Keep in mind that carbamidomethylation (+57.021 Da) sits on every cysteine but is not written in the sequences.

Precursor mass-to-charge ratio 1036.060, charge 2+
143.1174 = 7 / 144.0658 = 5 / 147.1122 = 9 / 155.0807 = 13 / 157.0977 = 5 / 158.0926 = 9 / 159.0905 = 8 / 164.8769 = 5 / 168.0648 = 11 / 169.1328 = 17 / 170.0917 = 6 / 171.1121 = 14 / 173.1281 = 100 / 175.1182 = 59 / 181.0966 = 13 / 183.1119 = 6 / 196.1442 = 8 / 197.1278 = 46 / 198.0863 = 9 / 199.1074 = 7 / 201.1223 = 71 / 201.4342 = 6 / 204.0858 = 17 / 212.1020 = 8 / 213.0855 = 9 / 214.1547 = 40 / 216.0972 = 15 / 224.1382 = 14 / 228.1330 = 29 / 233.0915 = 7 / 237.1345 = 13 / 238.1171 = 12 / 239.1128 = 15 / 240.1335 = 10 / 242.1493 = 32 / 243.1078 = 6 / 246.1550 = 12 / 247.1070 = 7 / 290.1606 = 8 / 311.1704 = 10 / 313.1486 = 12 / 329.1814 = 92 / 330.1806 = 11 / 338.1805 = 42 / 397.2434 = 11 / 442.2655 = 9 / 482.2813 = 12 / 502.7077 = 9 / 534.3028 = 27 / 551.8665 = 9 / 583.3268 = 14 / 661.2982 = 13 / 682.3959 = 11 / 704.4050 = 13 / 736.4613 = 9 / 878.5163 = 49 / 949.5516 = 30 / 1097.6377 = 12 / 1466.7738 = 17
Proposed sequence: TVQLYGPTNFAPVVTHVAR isolated at M+1
Estimated probability: 0.85
Next best: something else (prob. 0.15)
Chemical formula: C95H148N26O26; Monoisotopic mass: 2069.1058 Da; Share of listed intensity explained: 77%; Bond coverage: 10 of 18; Source protein: Copine-5 (CPNE5, Q9HCH3); Protein positions: 425-443; Organism: Homo sapiens
Assignments:
- 143.1174: internal VA-CO
- 155.0807: internal GP
- 158.0926: y1-NH3
- 169.1328: internal PV-CO
- 171.1121: internal VA
- 173.1281: a2
- 175.1182: y1
- 181.0966: internal PT-H2O
- 183.1119: b2-H2O
- 197.1278: internal PV
- 198.0863: internal TN-H2O
- 199.1074: internal PT
- 201.1223: b2
- 214.1547: internal QL-CO
- 216.0972: internal TN
- 228.1330: internal VQ
- 237.1345: internal HV
- 239.1128: internal TH
- 242.1493: internal QL
- 246.1550: y2
- 311.1704: b3-H2O
- 313.1486: internal PTN
- 329.1814: b3
- 338.1805: internal VTH
- 397.2434: internal PVVT
- 442.2655: b4
- 482.2813: y4
- 534.3028: internal PVVTH
- 583.3268: y5
- 682.3959: y6
- 878.5163: y8
- 949.5516: y9

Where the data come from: Sample species: Homo sapiens. Conditions of this sample: material: urinary exosomes. Cleaved with trypsin. Fragmentation: HCD.